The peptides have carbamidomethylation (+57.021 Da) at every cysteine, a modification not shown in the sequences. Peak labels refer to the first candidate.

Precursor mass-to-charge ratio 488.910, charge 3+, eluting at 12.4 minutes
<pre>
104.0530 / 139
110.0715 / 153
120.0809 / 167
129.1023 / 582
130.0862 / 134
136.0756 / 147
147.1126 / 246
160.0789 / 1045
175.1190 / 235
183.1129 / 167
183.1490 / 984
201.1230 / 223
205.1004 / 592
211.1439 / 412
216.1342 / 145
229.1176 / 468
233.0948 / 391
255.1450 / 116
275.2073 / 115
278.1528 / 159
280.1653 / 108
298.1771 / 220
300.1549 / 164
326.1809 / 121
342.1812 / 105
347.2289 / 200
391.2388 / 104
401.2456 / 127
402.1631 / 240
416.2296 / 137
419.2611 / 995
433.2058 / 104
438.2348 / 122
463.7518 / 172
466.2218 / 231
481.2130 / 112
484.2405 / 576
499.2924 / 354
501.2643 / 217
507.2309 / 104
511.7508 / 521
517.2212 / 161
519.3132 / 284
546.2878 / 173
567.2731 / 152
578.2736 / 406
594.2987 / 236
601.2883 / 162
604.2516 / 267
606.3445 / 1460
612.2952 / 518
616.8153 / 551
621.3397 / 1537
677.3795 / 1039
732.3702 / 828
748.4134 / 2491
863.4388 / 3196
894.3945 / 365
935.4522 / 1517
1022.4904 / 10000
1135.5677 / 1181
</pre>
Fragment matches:
| m/z | ion |
|---|---|
| 104.0530 | Imm-M |
| 129.1023 | y1-H2O+ |
| 130.0862 | y1-NH3+ |
| 147.1126 | y1+ |
| 183.1129 | int(IS-H2O) |
| 183.1490 | int(PI-CO) |
| 201.1230 | int(IS) |
| 205.1004 | a2+ |
| 211.1439 | int(PI) |
| 216.1342 | int(SK) |
| 233.0948 | b2+ |
| 275.2073 | y2+ |
| 280.1653 | int(PIS-H2O) |
| 298.1771 | int(PIS) |
| 401.2456 | y4-H2O+ |
| 402.1631 | int(SADQ) |
| 419.2611 | y4+ |
| 484.2405 | int(PISAD) |
| 511.7508 | y10++ |
| 612.2952 | int(PISADQ) |
| 616.8153 | y12++ |
| 621.3397 | y6+ |
| 732.3702 | y7-NH3+ |
| 935.4522 | y9+ |
| 1022.4904 | y10+ |
| 1135.5677 | y11+ |
Best hit: MTPISADQMAGSKK
Est. probability: 0.99
Elemental formula: C60H105N17O21S2
Calculated mass: 1463.7112 Da
Explained intensity: 60%
Backbone bonds with an ion: 8 of 13
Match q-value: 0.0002
Measured neutral mass: 1463.708 Da
Residues the ladder does not order: M1-T2, A6-Q8, M9-A10, G11-S12
Probably co-isolated: LDAASTASLK, charge 2, m/z 488.77; its peaks: b2+ 229.1176, b3+ 300.1549, y3+ 347.2289, y5+ 519.3132, y6+ 606.3445, y7+ 677.3795, y8+ 748.4134, y9+ 863.4388

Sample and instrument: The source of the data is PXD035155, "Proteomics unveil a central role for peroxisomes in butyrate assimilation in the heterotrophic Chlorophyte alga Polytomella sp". The material is from Polytomella sp. SAG 198.80. Sample conditions: strain: SAG 198.80; material: cells; medium: HBP medium with butyrate (1 gC/L); time: exponential growth phase. The protease here was trypsin. MS used: Q Exactive HF.